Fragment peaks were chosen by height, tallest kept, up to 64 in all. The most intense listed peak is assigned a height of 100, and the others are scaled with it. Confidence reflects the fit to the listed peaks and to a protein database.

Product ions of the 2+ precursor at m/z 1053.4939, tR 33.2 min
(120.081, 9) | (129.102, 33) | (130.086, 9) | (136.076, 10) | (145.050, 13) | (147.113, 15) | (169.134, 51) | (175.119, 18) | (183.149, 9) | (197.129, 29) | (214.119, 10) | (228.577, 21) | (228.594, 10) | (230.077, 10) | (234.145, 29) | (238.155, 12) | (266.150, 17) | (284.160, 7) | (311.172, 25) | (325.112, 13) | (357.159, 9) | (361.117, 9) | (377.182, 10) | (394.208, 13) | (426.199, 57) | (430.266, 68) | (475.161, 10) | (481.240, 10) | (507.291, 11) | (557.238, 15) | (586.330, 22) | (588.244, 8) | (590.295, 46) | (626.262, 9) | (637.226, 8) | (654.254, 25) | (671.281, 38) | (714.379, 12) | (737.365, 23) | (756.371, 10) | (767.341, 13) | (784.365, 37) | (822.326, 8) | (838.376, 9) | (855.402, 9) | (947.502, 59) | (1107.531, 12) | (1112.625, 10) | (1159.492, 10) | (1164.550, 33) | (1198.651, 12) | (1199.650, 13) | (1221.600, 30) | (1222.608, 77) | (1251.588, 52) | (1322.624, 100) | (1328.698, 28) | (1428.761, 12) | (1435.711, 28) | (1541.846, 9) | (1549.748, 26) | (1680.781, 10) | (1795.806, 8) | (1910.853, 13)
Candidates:
#1 PVNDMNIASGC[Carbamidomethyl]PLFC[Carbamidomethyl]PVSK (near certain)
Modifications: carbamidomethylation on C11 and carbamidomethylation on C15
Molecular formula: C90H144N24O28S3
Explained intensity: 70%
Cleavages seen: 15 of 18
Taxon: Homo sapiens
Observed mass: 2104.973 Da
Assignments: 1322.624 -> y12 | 430.266 -> y4 | 947.502 -> y8 | 426.199 -> b4 | 1251.588 -> y11 | 169.134 -> a2 | 590.295 -> y5 | 671.281 -> b6 | 784.365 -> b7 | 1164.550 -> y10 | 129.102 -> y1-H2O | 234.145 -> y2 | 197.129 -> b2 | 1435.711 -> y13 | 1549.748 -> y14 | 654.254 -> b6-NH3 | 311.172 -> b3 | 737.365 -> y6 | 266.150 -> int PVS-H2O | 147.113 -> y1 | 557.238 -> b5 | 767.341 -> b7-NH3 | 1107.531 -> y9 | 1680.781 -> y15 | 475.161 -> int NDMN | 230.077 -> int ND | 1159.492 -> b11 | 214.119 -> int VN | 756.371 -> a7 | 120.081 -> Imm-F | 130.086 -> y1-NH3 | 838.376 -> b8-NH3 | 855.402 -> b8 | 357.159 -> int C[Carbamidomethyl]PV | 361.117 -> int NDM | 1795.806 -> y16 | 284.160 -> int PVS

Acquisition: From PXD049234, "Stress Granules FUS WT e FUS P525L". The sample material stems from Homo sapiens. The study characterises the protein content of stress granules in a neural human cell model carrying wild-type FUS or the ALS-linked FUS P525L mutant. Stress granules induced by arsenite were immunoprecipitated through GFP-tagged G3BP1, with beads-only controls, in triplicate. Sample conditions: material: stress granule immunoprecipitate; genotype: FUS P525L; treatment: anti-GFP pull-down (GFP-G3BP1); stress: sodium arsenite 0.5 mM. Proteolytic enzyme: trypsin. Instrument used: Orbitrap Exploris 480. Fragmentation used: HCD.